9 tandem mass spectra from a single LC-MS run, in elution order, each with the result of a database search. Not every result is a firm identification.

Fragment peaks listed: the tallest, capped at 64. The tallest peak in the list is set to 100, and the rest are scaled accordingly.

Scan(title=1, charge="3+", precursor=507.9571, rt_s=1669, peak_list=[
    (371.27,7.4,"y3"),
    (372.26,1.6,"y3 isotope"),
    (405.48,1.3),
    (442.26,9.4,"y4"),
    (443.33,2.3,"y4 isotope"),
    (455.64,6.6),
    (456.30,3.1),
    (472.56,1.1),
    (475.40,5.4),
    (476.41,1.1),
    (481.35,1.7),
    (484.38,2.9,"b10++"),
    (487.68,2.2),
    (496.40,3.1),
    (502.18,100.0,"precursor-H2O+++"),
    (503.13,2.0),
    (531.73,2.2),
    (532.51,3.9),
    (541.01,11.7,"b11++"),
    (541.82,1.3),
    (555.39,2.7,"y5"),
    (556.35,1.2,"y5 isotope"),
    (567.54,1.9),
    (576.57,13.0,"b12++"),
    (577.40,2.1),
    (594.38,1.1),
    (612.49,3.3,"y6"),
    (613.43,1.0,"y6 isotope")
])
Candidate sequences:
1) HMVIITGGTGLAPVR, probability 0.99

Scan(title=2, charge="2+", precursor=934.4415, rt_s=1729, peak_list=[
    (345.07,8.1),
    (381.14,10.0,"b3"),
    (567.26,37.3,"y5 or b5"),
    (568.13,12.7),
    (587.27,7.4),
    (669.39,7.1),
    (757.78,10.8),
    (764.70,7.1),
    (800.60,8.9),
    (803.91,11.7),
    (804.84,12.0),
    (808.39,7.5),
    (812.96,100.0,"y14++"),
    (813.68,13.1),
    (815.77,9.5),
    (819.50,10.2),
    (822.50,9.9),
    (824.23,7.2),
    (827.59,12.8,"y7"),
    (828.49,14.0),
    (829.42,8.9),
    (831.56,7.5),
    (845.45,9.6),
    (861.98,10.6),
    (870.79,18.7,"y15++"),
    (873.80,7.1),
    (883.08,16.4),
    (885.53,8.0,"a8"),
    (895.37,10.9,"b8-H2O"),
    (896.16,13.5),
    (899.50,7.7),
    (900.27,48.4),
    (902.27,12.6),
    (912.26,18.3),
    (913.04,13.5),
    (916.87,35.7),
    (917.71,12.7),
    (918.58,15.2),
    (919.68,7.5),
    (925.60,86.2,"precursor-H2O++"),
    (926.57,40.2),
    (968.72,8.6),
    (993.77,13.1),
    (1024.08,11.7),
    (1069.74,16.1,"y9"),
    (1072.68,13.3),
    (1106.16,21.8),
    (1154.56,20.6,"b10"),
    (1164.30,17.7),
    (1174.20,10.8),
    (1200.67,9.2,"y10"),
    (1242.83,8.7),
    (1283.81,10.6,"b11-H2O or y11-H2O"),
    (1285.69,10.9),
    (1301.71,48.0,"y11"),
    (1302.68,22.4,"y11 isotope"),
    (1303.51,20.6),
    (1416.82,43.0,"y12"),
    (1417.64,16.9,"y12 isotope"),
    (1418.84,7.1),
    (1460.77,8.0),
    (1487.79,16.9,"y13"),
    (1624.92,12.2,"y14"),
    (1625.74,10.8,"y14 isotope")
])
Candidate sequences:
1) KDHADTMNQLFSAYAR, probability 0.99

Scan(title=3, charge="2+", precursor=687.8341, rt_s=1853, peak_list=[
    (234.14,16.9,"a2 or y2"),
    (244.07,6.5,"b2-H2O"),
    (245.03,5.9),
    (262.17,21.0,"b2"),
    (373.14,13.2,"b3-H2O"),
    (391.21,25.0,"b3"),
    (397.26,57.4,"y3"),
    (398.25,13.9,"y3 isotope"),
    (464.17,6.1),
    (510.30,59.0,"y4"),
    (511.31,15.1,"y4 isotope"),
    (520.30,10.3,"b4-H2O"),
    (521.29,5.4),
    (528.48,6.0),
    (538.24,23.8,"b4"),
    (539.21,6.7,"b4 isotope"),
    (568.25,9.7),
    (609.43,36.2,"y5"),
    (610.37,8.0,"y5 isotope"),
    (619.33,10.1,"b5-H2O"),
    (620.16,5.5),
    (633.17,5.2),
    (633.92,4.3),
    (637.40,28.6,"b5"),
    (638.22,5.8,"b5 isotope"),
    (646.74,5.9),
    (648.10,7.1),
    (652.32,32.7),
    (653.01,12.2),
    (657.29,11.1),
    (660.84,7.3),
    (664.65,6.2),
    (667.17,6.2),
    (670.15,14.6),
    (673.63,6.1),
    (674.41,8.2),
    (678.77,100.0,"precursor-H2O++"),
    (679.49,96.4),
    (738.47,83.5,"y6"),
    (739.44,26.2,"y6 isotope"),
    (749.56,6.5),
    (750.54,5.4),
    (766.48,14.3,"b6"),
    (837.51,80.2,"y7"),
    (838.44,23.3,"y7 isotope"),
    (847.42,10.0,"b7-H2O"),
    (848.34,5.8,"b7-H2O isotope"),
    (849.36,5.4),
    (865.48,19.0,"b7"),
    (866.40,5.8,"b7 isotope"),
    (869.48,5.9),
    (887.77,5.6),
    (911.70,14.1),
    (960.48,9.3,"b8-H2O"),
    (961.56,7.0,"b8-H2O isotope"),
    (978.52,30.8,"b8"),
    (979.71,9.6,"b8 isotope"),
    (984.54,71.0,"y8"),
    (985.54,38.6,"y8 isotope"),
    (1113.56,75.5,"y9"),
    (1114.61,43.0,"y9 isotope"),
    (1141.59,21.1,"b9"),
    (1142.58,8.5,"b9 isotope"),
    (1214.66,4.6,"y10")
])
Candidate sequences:
1) C[Carbamidomethyl]TEFVEVLYSK, probability 0.99

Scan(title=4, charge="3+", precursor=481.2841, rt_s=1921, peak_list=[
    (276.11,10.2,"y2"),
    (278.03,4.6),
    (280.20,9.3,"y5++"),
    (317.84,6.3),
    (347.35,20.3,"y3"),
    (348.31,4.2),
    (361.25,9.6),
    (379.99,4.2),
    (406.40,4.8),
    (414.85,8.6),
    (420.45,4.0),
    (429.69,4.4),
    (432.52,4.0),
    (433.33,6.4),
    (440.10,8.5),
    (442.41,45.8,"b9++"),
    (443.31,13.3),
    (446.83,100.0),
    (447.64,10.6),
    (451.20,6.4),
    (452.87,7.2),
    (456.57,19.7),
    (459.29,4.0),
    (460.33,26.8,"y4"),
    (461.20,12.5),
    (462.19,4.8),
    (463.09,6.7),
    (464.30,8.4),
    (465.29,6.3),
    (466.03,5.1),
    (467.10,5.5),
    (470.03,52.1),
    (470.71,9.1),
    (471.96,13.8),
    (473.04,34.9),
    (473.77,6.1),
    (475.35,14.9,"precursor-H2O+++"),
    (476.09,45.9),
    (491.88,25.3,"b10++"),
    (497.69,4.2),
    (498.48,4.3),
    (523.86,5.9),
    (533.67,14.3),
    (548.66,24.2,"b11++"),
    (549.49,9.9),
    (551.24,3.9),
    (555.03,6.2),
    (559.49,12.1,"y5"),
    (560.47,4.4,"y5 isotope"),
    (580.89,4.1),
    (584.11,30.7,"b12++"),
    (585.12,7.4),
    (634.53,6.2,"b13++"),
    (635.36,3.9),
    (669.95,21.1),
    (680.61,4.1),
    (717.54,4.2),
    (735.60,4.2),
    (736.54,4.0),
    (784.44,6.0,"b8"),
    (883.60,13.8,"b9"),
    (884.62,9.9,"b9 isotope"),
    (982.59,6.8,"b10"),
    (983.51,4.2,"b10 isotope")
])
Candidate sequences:
1) LAGQTLEAVVIATR, probability 0.90

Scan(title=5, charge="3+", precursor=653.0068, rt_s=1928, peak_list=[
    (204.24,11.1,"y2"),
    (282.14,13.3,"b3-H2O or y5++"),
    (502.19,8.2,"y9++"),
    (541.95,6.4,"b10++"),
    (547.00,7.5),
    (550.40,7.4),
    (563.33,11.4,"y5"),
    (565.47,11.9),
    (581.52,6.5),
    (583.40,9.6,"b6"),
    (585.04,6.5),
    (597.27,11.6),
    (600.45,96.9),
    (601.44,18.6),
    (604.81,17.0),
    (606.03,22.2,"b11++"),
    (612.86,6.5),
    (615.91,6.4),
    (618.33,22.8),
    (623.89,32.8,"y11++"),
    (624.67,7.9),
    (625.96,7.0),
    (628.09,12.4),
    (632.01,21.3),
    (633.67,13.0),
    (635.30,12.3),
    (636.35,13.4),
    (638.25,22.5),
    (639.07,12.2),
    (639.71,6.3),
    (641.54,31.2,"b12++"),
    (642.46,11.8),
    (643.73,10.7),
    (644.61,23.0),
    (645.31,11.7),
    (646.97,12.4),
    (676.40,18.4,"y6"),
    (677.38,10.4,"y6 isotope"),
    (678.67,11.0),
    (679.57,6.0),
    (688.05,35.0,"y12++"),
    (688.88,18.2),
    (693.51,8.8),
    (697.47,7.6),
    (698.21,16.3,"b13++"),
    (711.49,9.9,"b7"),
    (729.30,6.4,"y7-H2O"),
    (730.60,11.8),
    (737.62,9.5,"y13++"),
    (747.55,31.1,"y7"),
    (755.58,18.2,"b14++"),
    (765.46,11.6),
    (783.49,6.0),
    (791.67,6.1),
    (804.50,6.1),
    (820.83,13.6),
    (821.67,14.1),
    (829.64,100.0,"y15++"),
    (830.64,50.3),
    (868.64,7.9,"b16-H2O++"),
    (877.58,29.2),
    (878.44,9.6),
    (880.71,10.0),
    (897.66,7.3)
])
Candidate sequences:
1) VSIPSVQDQQQALDMIGK, probability 0.99

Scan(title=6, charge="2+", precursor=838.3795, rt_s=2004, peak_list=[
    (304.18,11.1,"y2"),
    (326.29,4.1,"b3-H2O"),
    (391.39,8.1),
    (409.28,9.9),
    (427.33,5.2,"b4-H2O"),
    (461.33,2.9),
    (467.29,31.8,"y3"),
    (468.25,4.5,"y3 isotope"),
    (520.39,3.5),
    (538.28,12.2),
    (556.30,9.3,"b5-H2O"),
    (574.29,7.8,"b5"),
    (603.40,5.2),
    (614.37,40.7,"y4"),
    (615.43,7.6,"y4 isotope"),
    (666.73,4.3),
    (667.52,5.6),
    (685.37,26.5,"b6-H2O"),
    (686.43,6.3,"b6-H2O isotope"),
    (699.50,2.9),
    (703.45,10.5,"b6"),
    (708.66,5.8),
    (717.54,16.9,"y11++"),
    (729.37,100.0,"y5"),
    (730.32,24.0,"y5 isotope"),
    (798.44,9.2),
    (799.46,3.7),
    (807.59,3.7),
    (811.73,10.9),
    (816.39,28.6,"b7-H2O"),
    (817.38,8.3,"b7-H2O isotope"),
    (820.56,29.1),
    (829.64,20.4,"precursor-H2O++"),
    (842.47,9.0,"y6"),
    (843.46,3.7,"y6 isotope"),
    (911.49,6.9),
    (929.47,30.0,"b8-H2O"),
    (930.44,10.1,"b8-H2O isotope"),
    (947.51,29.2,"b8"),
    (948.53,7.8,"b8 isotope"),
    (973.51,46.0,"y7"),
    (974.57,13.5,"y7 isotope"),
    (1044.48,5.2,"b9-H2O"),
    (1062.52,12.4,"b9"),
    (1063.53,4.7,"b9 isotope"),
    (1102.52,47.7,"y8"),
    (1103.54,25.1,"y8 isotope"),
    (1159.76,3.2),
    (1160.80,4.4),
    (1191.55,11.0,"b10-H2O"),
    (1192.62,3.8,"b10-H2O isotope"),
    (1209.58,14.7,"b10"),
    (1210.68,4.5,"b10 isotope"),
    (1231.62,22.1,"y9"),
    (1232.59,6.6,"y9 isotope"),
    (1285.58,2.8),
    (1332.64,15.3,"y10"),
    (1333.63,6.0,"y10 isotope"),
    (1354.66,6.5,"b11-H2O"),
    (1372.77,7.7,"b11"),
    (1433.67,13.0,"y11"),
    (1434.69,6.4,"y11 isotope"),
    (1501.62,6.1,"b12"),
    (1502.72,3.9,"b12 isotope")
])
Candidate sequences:
1) ELTTEEMIDFYER, probability 0.99

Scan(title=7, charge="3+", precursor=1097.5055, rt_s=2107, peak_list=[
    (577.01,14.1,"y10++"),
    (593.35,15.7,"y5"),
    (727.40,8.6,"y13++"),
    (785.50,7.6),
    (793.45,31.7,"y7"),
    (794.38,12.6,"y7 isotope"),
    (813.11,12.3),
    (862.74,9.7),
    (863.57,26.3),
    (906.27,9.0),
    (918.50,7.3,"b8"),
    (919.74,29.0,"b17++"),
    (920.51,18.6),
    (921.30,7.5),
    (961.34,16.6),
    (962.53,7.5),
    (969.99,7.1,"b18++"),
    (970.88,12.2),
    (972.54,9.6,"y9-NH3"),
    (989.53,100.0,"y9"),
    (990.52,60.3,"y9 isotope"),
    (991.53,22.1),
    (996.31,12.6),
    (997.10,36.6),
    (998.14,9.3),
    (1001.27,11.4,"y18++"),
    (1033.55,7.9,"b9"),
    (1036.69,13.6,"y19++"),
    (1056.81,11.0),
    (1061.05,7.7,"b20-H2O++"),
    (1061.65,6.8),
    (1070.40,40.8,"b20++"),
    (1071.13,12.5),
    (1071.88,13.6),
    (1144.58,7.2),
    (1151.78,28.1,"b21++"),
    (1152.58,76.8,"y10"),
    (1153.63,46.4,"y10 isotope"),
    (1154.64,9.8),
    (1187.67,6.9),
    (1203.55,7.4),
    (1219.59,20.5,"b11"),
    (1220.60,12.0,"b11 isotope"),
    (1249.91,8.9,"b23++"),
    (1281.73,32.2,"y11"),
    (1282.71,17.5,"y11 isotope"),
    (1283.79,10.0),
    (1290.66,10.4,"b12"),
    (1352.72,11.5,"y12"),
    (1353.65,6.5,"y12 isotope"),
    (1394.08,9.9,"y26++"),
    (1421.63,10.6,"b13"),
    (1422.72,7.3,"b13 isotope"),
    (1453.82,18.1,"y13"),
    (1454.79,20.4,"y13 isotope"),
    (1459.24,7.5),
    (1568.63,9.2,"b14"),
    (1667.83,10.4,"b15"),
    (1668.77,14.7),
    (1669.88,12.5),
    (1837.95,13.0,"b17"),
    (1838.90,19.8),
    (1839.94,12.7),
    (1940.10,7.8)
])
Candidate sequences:
1) YIVENEGLDGEAMM[Oxidation]VGITAEYPVSLSDDTR, probability 0.75
2) YIVENEGLDGEAM[Oxidation]MVGITAEYPVSLSDDTR, probability 0.25
The doubt is over which residue is modified.

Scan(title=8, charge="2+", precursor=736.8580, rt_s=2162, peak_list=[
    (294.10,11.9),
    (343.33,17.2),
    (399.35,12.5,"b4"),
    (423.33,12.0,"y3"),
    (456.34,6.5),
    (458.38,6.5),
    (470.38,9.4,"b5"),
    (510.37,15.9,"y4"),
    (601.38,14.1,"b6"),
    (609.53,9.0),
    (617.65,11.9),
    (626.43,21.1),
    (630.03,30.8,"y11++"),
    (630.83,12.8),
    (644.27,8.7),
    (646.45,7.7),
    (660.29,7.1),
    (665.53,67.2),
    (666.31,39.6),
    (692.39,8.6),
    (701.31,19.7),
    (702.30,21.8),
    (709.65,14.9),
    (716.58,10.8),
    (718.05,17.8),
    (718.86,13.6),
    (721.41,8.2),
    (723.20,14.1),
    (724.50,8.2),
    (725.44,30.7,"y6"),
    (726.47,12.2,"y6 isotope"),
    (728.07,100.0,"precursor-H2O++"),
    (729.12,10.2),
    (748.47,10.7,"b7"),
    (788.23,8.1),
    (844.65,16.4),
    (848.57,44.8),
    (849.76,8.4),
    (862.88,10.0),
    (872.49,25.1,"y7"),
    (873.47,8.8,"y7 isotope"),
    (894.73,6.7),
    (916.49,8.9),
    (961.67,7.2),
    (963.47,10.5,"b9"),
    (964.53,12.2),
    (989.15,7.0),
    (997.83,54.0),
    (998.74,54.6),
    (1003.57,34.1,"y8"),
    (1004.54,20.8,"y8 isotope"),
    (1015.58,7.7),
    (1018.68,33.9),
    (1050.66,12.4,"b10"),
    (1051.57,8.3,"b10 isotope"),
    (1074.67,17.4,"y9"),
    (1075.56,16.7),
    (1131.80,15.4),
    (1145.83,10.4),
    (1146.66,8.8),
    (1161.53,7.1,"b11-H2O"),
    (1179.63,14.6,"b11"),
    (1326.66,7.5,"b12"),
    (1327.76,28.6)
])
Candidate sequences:
1) DVLAAMFNTSEFK, probability 0.99

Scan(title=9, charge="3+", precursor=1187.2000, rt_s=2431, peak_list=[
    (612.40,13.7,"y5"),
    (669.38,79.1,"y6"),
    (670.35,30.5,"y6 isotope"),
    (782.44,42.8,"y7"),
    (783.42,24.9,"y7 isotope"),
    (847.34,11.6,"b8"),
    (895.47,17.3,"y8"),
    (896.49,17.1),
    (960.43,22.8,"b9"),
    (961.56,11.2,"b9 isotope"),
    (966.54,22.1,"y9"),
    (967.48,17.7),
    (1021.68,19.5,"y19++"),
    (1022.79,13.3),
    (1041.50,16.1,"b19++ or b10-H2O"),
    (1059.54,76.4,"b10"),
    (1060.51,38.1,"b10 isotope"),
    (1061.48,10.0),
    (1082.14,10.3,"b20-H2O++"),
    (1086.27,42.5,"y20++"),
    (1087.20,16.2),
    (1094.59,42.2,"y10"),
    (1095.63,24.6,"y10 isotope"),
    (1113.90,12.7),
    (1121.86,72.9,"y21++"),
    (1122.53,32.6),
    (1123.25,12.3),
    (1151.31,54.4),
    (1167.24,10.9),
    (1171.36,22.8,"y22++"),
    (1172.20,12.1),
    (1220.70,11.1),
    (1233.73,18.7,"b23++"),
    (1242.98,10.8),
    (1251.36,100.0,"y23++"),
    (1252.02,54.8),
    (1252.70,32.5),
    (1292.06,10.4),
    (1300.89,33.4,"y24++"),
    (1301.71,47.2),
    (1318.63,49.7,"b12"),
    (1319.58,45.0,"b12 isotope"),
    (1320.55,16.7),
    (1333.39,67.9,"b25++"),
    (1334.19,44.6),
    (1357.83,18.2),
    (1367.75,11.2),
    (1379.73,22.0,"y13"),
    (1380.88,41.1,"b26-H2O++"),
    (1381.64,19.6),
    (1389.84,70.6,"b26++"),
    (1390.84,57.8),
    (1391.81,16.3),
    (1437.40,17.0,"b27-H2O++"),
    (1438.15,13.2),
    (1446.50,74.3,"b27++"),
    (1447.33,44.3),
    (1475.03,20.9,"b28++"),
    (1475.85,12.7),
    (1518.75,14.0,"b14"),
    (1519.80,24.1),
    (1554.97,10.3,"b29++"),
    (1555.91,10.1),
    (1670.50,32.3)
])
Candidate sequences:
1) IGSSEDEEIVC[Carbamidomethyl]VAENDSC[Carbamidomethyl]SVDAVQALLGC[Carbamidomethyl]TFGK, probability 0.90

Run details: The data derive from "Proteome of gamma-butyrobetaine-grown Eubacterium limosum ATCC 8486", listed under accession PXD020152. Source organism: Eubacterium limosum. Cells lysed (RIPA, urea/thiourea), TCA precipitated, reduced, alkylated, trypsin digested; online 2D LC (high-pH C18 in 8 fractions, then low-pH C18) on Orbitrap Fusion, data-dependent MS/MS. Conditions of this sample: strain: ATCC 8486; genome: CP019962.1; material: cells; treatment: gamma-butyrobetaine as growth substrate; dose: 50 mM; medium: defined anaerobic low salt medium. The proteins had been digested by trypsin. Instrument used: Orbitrap Fusion. Fragment tolerance: 0.5 m/z.